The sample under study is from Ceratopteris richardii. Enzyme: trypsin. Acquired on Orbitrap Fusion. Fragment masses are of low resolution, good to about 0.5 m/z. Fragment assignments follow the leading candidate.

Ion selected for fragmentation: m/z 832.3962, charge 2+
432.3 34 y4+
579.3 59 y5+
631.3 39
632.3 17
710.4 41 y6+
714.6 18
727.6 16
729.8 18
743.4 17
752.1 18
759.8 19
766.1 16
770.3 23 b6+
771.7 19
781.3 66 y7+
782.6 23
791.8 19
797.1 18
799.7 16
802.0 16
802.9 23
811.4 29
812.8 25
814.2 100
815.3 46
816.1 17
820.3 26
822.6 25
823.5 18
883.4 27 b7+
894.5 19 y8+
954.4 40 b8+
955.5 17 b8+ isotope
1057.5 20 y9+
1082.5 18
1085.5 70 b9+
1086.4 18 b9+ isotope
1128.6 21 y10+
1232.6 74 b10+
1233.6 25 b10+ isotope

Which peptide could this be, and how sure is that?
GYEWAYLAMFPSTK (almost certain)